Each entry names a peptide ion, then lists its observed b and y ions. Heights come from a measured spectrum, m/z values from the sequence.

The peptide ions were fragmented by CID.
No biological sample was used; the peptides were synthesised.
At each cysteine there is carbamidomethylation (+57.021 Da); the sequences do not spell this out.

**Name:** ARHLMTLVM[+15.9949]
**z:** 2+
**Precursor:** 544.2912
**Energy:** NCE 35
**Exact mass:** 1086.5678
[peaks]
• 166.053[0.84] (y1)
• 228.146[0.12] (b2)
• 265.122[0.81] (y2)
• 305.168[0.02] (b5^2)
• 355.692[0.07] (b6^2)
• 365.204[0.08] (b3)
• 378.206[0.24] (y3)
• 461.768[0.37] (b8^2)
• 478.288[0.48] (b4)
• 479.253[1.00] (y4)
• 508.773[0.72] (y8^2)
• 609.329[0.70] (b5)
• 610.294[0.87] (y5)
• 710.377[0.21] (b6)
• 723.378[0.07] (y6)
• 823.461[0.43] (b7)
• 860.437[0.08] (y7)
• 922.529[0.44] (b8)

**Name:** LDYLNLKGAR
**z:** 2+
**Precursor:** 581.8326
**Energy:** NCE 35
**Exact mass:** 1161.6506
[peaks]
• 175.119[0.02] (y1)
• 229.118[0.02] (b2)
• 246.156[0.01] (y2)
• 272.682[0.01] (y5^2)
• 303.178[0.13] (y3)
• 329.703[0.03] (y6^2)
• 386.245[0.04] (y7^2)
• 392.182[0.13] (b3)
• 430.747[0.01] (b7^2)
• 431.272[0.13] (y4)
• 459.258[0.04] (b8^2)
• 467.777[1.00] (y8^2)
• 494.777[0.01] (b9^2)
• 505.266[0.02] (b4)
• 525.291[0.13] (y9^2)
• 544.357[0.09] (y5)
• 619.309[0.04] (b5)
• 658.399[0.29] (y6)
• 732.393[0.05] (b6)
• 771.484[0.11] (y7)
• 860.488[0.02] (b7)
• 917.509[0.02] (b8)
• 934.547[0.06] (y8)
• 988.546[0.02] (b9)
• 1049.574[0.01] (y9)

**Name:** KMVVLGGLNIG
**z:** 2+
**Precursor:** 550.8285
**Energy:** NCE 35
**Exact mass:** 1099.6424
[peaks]
• 189.123[0.06] (y2)
• 260.143[0.03] (b2)
• 286.185[0.02] (b5^2)
• 303.166[0.03] (y3)
• 314.696[0.01] (b6^2)
• 343.207[0.02] (b7^2)
• 359.211[0.09] (b3)
• 416.250[0.05] (y4)
• 456.770[0.24] (b9^2)
• 458.280[0.31] (b4)
• 473.272[0.09] (y5)
• 513.312[1.00] (b10^2)
• 530.293[0.18] (y6)
• 571.364[0.24] (b5)
• 628.385[0.04] (b6)
• 643.377[0.16] (y7)
• 685.407[0.05] (b7)
• 742.446[0.09] (y8)
• 798.491[0.10] (b8)
• 841.514[0.03] (y9)
• 912.534[0.30] (b9)
• 972.555[0.01] (y10)

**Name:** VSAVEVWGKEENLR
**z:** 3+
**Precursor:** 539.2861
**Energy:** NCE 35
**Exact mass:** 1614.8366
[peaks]
• 175.119[0.01] (y1)
• 187.108[0.07] (b2)
• 258.145[0.03] (b3)
• 266.148[0.01] (y4^2)
• 288.203[0.01] (y2)
• 330.669[0.01] (y5^2)
• 357.213[0.04] (b4)
• 394.717[0.01] (y6^2)
• 402.246[0.01] (y3)
• 423.227[0.06] (y7^2)
• 486.256[0.03] (b5)
• 516.267[0.11] (y8^2)
• 531.289[0.04] (y4)
• 543.285[0.01] (b10^2)
• 565.801[0.12] (y9^2)
• 585.324[0.03] (b6)
• 607.806[0.01] (b11^2)
• 630.323[0.25] (y10^2)
• 660.331[0.04] (y5)
• 664.828[0.01] (b12^2)
• 679.857[0.24] (y11^2)
• 715.375[1.00] (y12^2)
• 721.370[0.01] (b13^2)
• 758.891[0.53] (y13^2)
• 771.404[0.01] (b7)
• 788.426[0.01] (y6)
• 828.425[0.01] (b8)
• 845.448[0.01] (y7)
• 956.520[0.01] (b9)
• 1031.527[0.01] (y8)
• 1085.563[0.01] (b10)
• 1130.595[0.01] (y9)
• 1328.648[0.01] (b12)

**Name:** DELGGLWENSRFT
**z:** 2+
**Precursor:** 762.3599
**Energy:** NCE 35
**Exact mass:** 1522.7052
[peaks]
• 245.077[0.08] (b2)
• 267.134[0.08] (y2)
• 358.161[0.07] (b3)
• 377.180[0.01] (y6^2)
• 415.182[0.06] (b4)
• 423.235[0.10] (y3)
• 470.220[0.02] (y7^2)
• 472.204[0.06] (b5)
• 510.267[0.17] (y4)
• 526.762[0.01] (y8^2)
• 555.272[0.01] (y9^2)
• 583.783[0.03] (y10^2)
• 585.288[0.28] (b6)
• 624.310[0.38] (y5)
• 640.325[0.39] (y11^2)
• 702.831[0.72] (b12^2)
• 704.846[0.04] (y12^2)
• 753.353[0.25] (y6)
• 771.367[0.18] (b7)
• 900.410[0.21] (b8)
• 939.432[1.00] (y7)
• 1014.453[0.09] (b9)
• 1052.516[0.13] (y8)
• 1101.485[0.08] (b10)
• 1109.537[0.21] (y9)
• 1166.559[0.41] (y10)
• 1257.586[0.42] (b11)
• 1279.643[0.05] (y11)
• 1404.654[0.01] (b12)
• 1408.686[0.01] (y12)

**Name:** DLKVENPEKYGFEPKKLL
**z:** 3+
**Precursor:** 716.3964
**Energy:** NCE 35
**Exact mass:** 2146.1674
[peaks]
• 229.118[0.03] (b2)
• 245.186[0.04] (y2)
• 251.192[0.01] (y4^2)
• 293.166[0.01] (b5^2)
• 299.718[0.01] (y5^2)
• 350.187[0.01] (b6^2)
• 357.213[0.06] (b3)
• 364.239[0.01] (y6^2)
• 373.281[0.08] (y3)
• 456.282[0.14] (b4)
• 463.235[0.01] (b8^2)
• 466.284[0.03] (y8^2)
• 501.376[0.02] (y4)
• 527.282[0.02] (b9^2)
• 547.816[0.05] (y9^2)
• 585.324[0.22] (b5)
• 598.429[0.28] (y5)
• 608.814[0.06] (b10^2)
• 611.863[0.12] (y10^2)
• 637.325[0.05] (b11^2)
• 676.385[0.02] (y11^2)
• 699.367[0.21] (b6)
• 724.911[0.10] (y12^2)
• 727.471[0.04] (y6)
• 775.380[0.08] (b13^2)
• 781.932[0.32] (y13^2)
• 796.420[0.01] (b7)
• 823.907[0.02] (b14^2)
• 846.454[0.47] (y14^2)
• 874.540[0.08] (y7)
• 887.954[0.17] (b15^2)
• 895.988[1.00] (y15^2)
• 925.463[0.11] (b8)
• 931.561[0.17] (y8)
• 952.002[0.34] (b16^2)
• 960.035[0.29] (y16^2)
• 1008.544[0.11] (b17^2)
• 1016.578[0.01] (y17^2)
• 1053.557[0.06] (b9)
• 1094.625[0.13] (y9)
• 1216.621[0.01] (b10)
• 1222.719[0.02] (y10)
• 1273.642[0.01] (b11)
• 1420.711[0.01] (b12)
• 1448.815[0.01] (y12)
• 1549.753[0.03] (b13)
• 1562.858[0.01] (y13)

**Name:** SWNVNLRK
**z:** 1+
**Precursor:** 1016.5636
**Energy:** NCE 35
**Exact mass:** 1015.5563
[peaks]
• 303.214[0.01] (y2)
• 388.162[0.05] (b3)
• 416.298[0.02] (y3)
• 487.230[0.07] (b4)
• 530.341[0.02] (y4)
• 601.273[0.06] (b5)
• 629.409[0.06] (y5)
• 714.357[0.19] (b6)
• 743.452[0.03] (y6)
• 870.458[1.00] (b7)
• 929.532[0.02] (y7)

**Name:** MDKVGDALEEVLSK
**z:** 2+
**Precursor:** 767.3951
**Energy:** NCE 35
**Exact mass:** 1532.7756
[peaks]
• 234.145[0.05] (y2)
• 247.075[0.02] (b2)
• 347.229[0.07] (y3)
• 359.165[0.02] (b7^2)
• 375.170[0.12] (b3)
• 409.237[0.01] (y7^2)
• 415.707[0.01] (b8^2)
• 446.297[0.10] (y4)
• 474.238[0.42] (b4)
• 480.229[0.01] (b9^2)
• 502.269[0.01] (y9^2)
• 531.260[0.06] (b5)
• 544.750[0.02] (b10^2)
• 575.340[0.10] (y5)
• 580.314[0.02] (y11^2)
• 594.284[0.02] (b11^2)
• 644.361[0.72] (y12^2)
• 646.286[0.31] (b6)
• 650.826[0.03] (b12^2)
• 694.342[0.11] (b13^2)
• 701.875[0.17] (y13^2)
• 704.383[0.25] (y6)
• 717.324[0.10] (b7)
• 817.467[0.14] (y7)
• 830.408[0.12] (b8)
• 888.504[0.41] (y8)
• 959.450[0.07] (b9)
• 1003.531[0.13] (y9)
• 1060.552[1.00] (y10)
• 1088.493[0.07] (b10)
• 1159.620[0.47] (y11)
• 1187.561[0.08] (b11)
• 1287.715[0.02] (y12)
• 1300.645[0.10] (b12)
• 1387.677[0.05] (b13)
• 1402.742[0.01] (y13)

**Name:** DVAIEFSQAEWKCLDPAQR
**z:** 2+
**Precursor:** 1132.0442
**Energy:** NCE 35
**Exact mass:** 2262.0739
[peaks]
• 374.215[0.01] (y3)
• 399.224[0.01] (b4)
• 471.267[1.00] (y4)
• 528.266[0.02] (b5)
• 586.294[0.03] (y5)
• 587.295[0.01] (y9^2)
• 651.817[0.01] (y10^2)
• 675.335[0.03] (b6)
• 687.335[0.01] (y11^2)
• 699.378[0.03] (y6)
• 702.843[0.01] (b12^2)
• 751.364[0.01] (y12^2)
• 762.367[0.01] (b7)
• 794.880[0.02] (y13^2)
• 839.401[0.01] (b14^2)
• 859.409[0.26] (y7)
• 868.415[0.08] (y14^2)
• 890.425[0.02] (b8)
• 932.936[0.05] (y15^2)
• 945.441[0.01] (b16^2)
• 961.463[0.08] (b9)
• 980.959[0.01] (b17^2)
• 987.504[0.16] (y8)
• 989.478[0.06] (y16^2)
• 1024.997[0.08] (y17^2)
• 1090.505[0.09] (b10)
• 1173.583[0.23] (y9)
• 1276.584[0.07] (b11)
• 1302.626[0.13] (y10)
• 1373.663[0.14] (y11)
• 1404.679[0.01] (b12)
• 1501.722[0.04] (y12)
• 1564.710[0.03] (b13)
• 1588.754[0.10] (y13)
• 1677.794[0.06] (b14)
• 1735.822[0.05] (y14)
• 1792.821[0.80] (b15)
• 1864.865[0.04] (y15)
• 1889.874[0.01] (b16)
• 1977.949[0.01] (y16)

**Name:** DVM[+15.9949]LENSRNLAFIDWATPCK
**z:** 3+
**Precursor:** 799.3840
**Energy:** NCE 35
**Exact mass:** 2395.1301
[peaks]
• 253.126[0.01] (y4^2)
• 307.143[0.08] (y2)
• 362.138[0.04] (b3)
• 381.684[0.01] (y6^2)
• 404.196[0.45] (y3)
• 439.197[0.01] (y7^2)
• 475.222[0.01] (b4)
• 481.224[0.01] (b8^2)
• 505.244[1.00] (y4)
• 538.245[0.03] (b9^2)
• 569.273[0.06] (y9^2)
• 576.281[0.11] (y5)
• 594.788[0.18] (b10^2)
• 604.265[0.03] (b5)
• 630.306[0.31] (b11^2)
• 661.334[0.03] (y11^2)
• 703.840[0.47] (b12^2)
• 718.308[0.06] (b6)
• 718.356[0.06] (y12^2)
• 760.382[0.33] (b13^2)
• 762.360[0.08] (y6)
• 805.340[0.01] (b7)
• 817.896[0.05] (b14^2)
• 839.922[0.03] (y14^2)
• 877.387[0.29] (y7)
• 896.944[0.07] (y15^2)
• 910.935[0.24] (b15^2)
• 961.441[0.06] (b8)
• 961.465[0.06] (y16^2)
• 990.471[0.12] (y8)
• 1018.007[0.09] (y17^2)
• 1045.504[0.01] (b18^2)
• 1125.520[0.08] (b19^2)
• 1137.540[0.12] (y9)
• 1188.568[0.02] (b10)
• 1208.577[0.03] (y10)
• 1259.605[0.09] (b11)
• 1321.661[0.01] (y11)
• 1406.673[0.04] (b12)
• 1435.704[0.01] (y12)
• 1519.757[0.03] (b13)
• 1634.784[0.01] (b14)

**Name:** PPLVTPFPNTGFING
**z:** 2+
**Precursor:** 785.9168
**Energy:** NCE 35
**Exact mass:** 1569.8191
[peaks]
• 303.166[0.07] (y3)
• 308.197[0.02] (b3)
• 407.265[0.20] (b4)
• 450.235[0.04] (y4)
• 507.256[0.05] (y5)
• 508.313[0.37] (b5)
• 605.366[0.04] (b6)
• 608.304[0.12] (y6)
• 722.347[0.10] (y7)
• 752.434[1.00] (b7)
• 819.400[0.50] (y8)
• 849.487[0.03] (b8)
• 963.530[0.19] (b9)
• 966.468[0.03] (y9)
• 1063.521[0.21] (y10)
• 1064.578[0.29] (b10)
• 1121.599[0.30] (b11)
• 1164.568[0.16] (y11)
• 1263.637[0.01] (y12)
• 1268.667[0.86] (b12)
• 1381.751[0.51] (b13)